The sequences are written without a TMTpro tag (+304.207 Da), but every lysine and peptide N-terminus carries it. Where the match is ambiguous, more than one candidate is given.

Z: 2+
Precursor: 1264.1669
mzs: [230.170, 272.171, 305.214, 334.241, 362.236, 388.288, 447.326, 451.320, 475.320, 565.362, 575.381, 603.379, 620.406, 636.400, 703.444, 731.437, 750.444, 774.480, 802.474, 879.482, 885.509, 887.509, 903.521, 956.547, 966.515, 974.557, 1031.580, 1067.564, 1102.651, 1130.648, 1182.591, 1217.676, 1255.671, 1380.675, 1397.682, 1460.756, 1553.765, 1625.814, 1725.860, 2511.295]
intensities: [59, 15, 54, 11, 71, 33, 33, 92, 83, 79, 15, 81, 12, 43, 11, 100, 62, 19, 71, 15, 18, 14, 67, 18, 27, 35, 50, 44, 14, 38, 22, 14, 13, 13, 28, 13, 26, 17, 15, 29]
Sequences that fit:
1) GIQQATAGVSQDTSENANK (confident)
Formula: C92[13C]14H177N27[15N]4O39
Calculated monoisotopic mass: 2526.3171 Da
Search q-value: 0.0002
Protein: Glucocorticoid receptor (Nr3c1, P06537)
Precursor neutral mass: 2526.319 Da
Order not fixed by the main ion series: none
Fragment matches: whole tag (305.214), a1 (334.241), b1 (362.236), a2 (447.326), y1 (451.320), b2 (475.320), y2 (565.362), a3 (575.381), b3 (603.379), y3 (636.400), a4 (703.444), b4 (731.437), y4 (750.444), a5 (774.480), b5 (802.474), y5 (879.482), b6-H2O (885.509), b6 (903.521), b7-H2O (956.547), y6 (966.515), b7 (974.557), b8 (1031.580), y7 (1067.564), a9 (1102.651), b9 (1130.648), y8 (1182.591), b10 (1217.676), y10 (1397.682), b12 (1460.756), y12 (1553.765), y14 (1725.860)

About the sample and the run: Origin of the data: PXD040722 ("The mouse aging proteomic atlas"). The sample material stems from Mus musculus. The proteins underwent trypsin digestion. The mass spectrometer used for acquisition was Orbitrap Fusion Lumos.